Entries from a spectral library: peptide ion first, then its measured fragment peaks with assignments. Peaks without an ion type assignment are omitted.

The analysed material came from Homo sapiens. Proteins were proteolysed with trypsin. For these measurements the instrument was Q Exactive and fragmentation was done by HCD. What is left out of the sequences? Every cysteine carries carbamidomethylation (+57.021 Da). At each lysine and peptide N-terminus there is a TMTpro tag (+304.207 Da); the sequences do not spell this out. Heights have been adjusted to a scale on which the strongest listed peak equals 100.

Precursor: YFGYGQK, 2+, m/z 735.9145
  120.081/14 (imm F)
  136.076/12 (imm Y)
  305.214/99 (tag ion)
  440.282/45 (a1+)
  451.319/100 (y1+)
  468.277/89 (b1+)
  587.348/19 (a2+)
  615.345/49 (b2+)
  636.399/61 (y3+)
  644.372/18 (a3+)
  672.367/42 (b3+)
  799.462/19 (y4+)
  807.434/36 (a4+)
  835.431/55 (b4+)
  856.483/27 (y5+)
  1003.555/18 (y6+)
  1020.511/28 (b6+)
Match confidence: confident

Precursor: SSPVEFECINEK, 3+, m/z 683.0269
  102.055/25 (imm E)
  120.081/100 (imm F)
  249.123/11 (internal-EF-CO)
  259.107/7 (internal-EF-H2O)
  277.118/16 (internal-EF)
  290.080/5 (internal-EC)
  305.214/16 (tag ion)
  392.246/16 (b1+)
  451.320/48 (y1+)
  461.268/14 (b2-H2O+)
  479.278/50 (b2+)
  562.353/6 (y2-H2O+)
  580.362/24 (y2+)
  647.404/18 (a4+)
  675.399/54 (b4+)
  677.377/12 (y3-NH3+)
  694.405/44 (y3+)
  776.448/8 (a5+)
  804.441/97 (b5+)
  807.490/8 (y4+)
  923.514/6 (a6+)
  951.510/12 (b6+)
  1080.552/15 (b7+)
Match confidence: confident

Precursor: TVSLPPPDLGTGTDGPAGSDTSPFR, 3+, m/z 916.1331
  175.119/15 (y1+)
  195.113/6 (internal-PP)
  213.087/10 (internal-PD)
  310.139/22 (internal-PPD)
  395.229/7 (internal-SLPP)
  402.213/14 (y3-NH3+)
  406.262/24 (b1+)
  407.192/30 (internal-PPPD)
  419.240/17 (y3+)
  423.223/8 (internal-PPDL)
  487.319/5 (b2-H2O+)
  505.330/27 (b2+)
  506.272/9 (y4+)
  520.276/8 (internal-PPPDL)
  564.367/8 (a3+)
  574.352/42 (b3-H2O+)
  592.362/100 (b3+)
  607.319/43 (y5+)
  677.451/30 (a4+)
  687.435/40 (b4-H2O+)
  705.446/100 (b4+)
  722.347/7 (y6+)
  802.499/7 (b5+)
  809.378/8 (y7+)
  866.399/24 (y8+)
  937.436/9 (y9+)
  972.950/6 (y20++)
  1034.489/20 (y10+)
  1074.493/5 (y11-NH3+)
  1091.511/62 (y11+)
  1206.538/10 (y12+)
  1364.607/9 (y14+)
  1522.677/6 (y16+)
Match confidence: confident

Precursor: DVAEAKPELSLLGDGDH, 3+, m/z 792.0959
  110.072/64 (imm H)
  156.077/100 (y1+)
  227.103/12 (internal-PE)
  253.093/8 (y2-H2O+)
  271.103/13 (y2+)
  305.214/16 (tag ion)
  310.114/7 (y3-H2O+)
  328.125/28 (y3+)
  340.187/8 (internal-PEL)
  420.241/25 (b1+)
  427.218/5 (internal-PELS)
  443.152/11 (y4+)
  482.163/7 (y5-H2O+)
  500.173/31 (y5+)
  519.310/12 (b2+)
  590.346/11 (b3+)
  611.867/33 (b6++)
  613.257/15 (y6+)
  719.389/19 (b4+)
  724.915/10 (b8++)
  726.341/5 (y7+)
  781.458/5 (b9++)
  790.426/13 (b5+)
  813.373/7 (y8+)
  815.968/6 (b10-H2O++)
  824.974/11 (b10++)
  1134.543/4 (y11-H2O+)
  1152.553/12 (y11+)
Match confidence: confident